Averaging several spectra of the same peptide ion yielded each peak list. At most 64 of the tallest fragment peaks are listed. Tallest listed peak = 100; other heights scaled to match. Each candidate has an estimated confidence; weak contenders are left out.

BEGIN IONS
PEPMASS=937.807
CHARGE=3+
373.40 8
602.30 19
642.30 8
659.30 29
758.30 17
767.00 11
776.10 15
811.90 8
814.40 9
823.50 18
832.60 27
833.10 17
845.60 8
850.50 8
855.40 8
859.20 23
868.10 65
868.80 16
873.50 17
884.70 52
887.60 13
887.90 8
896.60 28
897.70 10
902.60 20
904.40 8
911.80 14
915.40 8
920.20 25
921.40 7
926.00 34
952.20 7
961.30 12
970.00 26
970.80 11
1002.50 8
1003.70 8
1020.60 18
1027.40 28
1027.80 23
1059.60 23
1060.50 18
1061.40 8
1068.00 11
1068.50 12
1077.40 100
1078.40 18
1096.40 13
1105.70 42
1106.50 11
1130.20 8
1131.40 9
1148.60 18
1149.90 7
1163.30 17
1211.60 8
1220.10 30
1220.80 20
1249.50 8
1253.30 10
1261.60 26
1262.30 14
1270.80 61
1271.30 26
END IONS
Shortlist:
* YTQSGGVRPFGVSTLIAGFDVGDNTPR - very strong, 99%
Modifications: none | Molecular formula: C124H191N35O40 | Monoisotopic mass: 2810.3988 Da | Intensity explained: 55% | Bond coverage: 12 of 26 | Protein: Probable proteasome subunit alpha type-4 (pre6, Q10329) | Residues: 119-145 | Protein's organism: Schizosaccharomyces pombe | Stretches of unproven order: Y1-V12, S13-L15, P26-R27
Assignments:
mz,ion
602.30,y5
659.30,y6
758.30,y7
873.50,y8
1020.60,y9
1077.40,y10
1148.60,y11
1261.60,y12
1249.50,b12
776.10,b15^2
832.60,b16^2
868.10,b17^2
896.60,b18^2
970.00,b19^2
1027.40,b20^2
1105.70,b22^2
1163.30,b23^2
1220.10,b24^2
1270.80,b25^2
642.30,y6-17
855.40,y8-18
1002.50,y9-18
767.00,b15-18^2
887.60,b18-18^2
1068.00,b21-18^2
1078.40,y10 M+1

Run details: Sample species: Schizosaccharomyces pombe. Precursor fragmentation: CID. The fragment scans are low resolution (about ±0.5 m/z).